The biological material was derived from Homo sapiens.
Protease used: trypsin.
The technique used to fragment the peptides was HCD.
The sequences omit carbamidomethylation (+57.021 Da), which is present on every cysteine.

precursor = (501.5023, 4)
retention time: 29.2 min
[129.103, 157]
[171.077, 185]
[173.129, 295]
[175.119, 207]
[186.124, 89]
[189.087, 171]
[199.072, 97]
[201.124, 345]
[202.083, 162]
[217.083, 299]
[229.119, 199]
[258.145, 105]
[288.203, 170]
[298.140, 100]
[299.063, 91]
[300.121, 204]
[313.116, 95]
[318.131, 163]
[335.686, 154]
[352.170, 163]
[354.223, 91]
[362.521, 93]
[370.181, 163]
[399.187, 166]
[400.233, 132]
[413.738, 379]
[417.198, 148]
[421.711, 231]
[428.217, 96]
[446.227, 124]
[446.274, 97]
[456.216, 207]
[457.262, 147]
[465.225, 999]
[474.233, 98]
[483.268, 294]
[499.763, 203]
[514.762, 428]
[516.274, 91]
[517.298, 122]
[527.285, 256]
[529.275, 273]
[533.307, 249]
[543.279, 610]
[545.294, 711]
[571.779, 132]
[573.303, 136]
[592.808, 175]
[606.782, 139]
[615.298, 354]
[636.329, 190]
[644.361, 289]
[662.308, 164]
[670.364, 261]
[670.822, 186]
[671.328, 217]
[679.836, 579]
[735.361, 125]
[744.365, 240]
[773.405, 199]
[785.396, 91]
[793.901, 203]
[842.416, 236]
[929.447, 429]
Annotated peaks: 543.28 y10++, 413.74 y7++, 217.08 b2, 744.37 y14++, 671.33 y13-NH3++, 175.12 y1, 300.12 b3-H2O, 793.90 y15++, 499.76 y9++, 636.33 y12++, 592.81 y11++, 189.09 a2, 399.19 b4-H2O, 318.13 b3, 417.20 b4, 735.36 y14-H2O++, 199.07 b2-H2O, 362.52 y10+++, 516.27 b5
Best candidate: TDTVVESSVSGDHSGTLRR
Conf.: very strong, 99%
PTMs: none | Molecular formula: C80H135N27O33 | Calculated mass: 2001.9716 Da | Mass error: +4.3 ppm | Bond coverage: 10 of 18 | Species: Homo sapiens | Observed mass: 2001.980 Da | Order not shown by the fragments: T1-D2, E6-S7, G11-D12, H13-R18